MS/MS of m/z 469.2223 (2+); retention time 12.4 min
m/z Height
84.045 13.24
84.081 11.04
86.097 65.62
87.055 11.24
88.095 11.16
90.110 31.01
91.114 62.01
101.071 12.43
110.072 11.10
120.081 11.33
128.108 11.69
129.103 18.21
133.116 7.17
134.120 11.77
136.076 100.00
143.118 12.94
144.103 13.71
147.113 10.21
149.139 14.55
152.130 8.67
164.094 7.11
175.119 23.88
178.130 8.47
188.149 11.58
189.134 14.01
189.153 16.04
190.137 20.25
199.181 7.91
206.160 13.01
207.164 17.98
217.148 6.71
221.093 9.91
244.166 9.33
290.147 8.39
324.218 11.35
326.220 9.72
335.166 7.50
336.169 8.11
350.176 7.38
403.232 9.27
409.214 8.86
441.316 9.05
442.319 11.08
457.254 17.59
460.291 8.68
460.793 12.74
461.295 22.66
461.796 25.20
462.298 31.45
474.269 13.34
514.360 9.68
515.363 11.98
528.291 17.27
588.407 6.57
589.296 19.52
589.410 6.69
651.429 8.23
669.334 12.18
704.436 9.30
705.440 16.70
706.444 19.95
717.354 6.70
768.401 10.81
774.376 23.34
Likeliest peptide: YGQDALDR
Chance of being right: 0.90
Also possible: GYQDAEVR (prob. 0.05)
The evidence is split between these peptides.
Mods: none; Precursor error: -0.1 ppm; Explained intensity: 31%; Backbone bonds with an ion: 7 of 7; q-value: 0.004; Measured neutral mass: 936.430 Da; Stretches of unproven order: none
Matched peaks (first sequence):
ion	m/z
Imm-Q-NH3	84.045
Imm-L/I	86.097
Imm-Q	101.071
Imm-Y	136.076
y1	175.119
b2	221.093
y2	290.147
y6-H2O(2+)	350.176
y3	403.232
y4	474.269
y5	589.296
y6	717.354
y7	774.376

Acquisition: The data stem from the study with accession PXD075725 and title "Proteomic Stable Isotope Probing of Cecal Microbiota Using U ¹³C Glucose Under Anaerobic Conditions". Experimental condition: organism: mouse cecal microbiota; treatment: 100% U-13C glucose labelling; medium: deoxygenated M9 medium with 0.3 g/L sodium thioglycolate; setting: anaerobic incubation. For digestion, trypsin was used. Data were collected with HCD fragmentation on Orbitrap Fusion Lumos.